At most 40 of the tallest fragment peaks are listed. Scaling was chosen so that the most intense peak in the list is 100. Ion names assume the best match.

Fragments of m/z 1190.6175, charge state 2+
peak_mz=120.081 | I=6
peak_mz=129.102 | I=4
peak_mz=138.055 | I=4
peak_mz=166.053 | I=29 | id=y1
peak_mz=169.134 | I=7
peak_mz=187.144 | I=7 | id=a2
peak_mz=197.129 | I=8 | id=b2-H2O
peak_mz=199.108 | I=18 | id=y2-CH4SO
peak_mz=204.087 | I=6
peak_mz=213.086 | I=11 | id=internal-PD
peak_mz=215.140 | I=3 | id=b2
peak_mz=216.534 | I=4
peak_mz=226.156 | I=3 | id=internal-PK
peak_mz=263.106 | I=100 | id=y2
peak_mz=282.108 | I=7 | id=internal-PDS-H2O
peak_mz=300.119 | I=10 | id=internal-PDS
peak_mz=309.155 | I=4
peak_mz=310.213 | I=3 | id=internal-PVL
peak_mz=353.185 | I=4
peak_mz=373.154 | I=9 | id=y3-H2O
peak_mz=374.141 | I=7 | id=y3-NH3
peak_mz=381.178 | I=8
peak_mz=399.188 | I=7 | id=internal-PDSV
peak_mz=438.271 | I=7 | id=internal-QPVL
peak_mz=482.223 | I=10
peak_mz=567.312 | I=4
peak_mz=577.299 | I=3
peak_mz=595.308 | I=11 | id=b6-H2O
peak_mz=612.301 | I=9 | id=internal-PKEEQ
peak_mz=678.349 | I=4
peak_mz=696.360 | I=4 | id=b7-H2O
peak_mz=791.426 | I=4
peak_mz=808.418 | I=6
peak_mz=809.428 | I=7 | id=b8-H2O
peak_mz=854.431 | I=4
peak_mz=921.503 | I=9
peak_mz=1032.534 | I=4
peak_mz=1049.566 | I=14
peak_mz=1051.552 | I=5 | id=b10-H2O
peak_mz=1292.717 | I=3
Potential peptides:
1) TLPDSVTIIEPKEEQPVLQPM(ox): low
Neutral mass: 2379.220 Da

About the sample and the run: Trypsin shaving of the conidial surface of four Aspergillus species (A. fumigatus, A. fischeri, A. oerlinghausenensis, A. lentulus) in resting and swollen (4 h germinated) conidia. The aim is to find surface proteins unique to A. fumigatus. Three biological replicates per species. Protein cleavage by trypsin. Instrument used: Q Exactive HF.